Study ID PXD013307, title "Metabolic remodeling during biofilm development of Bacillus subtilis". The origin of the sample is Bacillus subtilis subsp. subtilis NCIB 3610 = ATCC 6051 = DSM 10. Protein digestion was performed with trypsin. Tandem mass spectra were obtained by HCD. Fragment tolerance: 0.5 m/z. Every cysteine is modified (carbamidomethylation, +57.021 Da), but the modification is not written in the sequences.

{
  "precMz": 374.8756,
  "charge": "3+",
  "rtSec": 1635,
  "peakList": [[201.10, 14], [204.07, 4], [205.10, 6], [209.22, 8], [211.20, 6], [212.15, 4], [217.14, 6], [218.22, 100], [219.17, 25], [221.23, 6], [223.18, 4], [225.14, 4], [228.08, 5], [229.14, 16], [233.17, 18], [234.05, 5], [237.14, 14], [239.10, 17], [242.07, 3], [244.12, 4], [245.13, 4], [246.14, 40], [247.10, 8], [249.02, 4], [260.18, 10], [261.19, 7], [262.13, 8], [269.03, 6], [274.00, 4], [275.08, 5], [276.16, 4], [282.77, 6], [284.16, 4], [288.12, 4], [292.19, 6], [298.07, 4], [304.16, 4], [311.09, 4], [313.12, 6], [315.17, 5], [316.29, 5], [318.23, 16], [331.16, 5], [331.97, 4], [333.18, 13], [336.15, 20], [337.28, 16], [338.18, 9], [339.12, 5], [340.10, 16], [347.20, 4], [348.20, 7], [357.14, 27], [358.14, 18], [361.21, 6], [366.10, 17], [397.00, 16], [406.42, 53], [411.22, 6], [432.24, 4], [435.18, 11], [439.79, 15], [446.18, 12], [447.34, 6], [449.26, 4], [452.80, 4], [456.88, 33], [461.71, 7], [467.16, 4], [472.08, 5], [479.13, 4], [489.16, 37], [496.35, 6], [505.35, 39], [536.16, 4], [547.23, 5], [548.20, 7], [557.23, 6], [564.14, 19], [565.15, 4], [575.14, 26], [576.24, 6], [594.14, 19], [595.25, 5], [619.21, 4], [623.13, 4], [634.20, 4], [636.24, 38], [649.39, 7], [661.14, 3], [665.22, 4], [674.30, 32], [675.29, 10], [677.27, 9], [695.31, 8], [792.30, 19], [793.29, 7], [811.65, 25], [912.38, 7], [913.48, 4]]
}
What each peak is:
218.22  y2
333.18  y3
446.18  y4
575.14  y5
674.30  y6
406.42  y7 2+
456.88  y8 2+
505.35  y9 2+
211.20  b2
449.26  b4
677.27  b6
489.16  b9 2+
201.10  y2-NH3
576.24  y5 isotope
675.29  y6 isotope
Proposed peptides:
- LPTHVEIDAK (99%)
Formula: C50H83N13O16; Matched intensity: 34%; Protein match: Endoribonuclease EndoA (ndoA, P96622); Taxon: Bacillus subtilis; Measured neutral mass: 1121.605 Da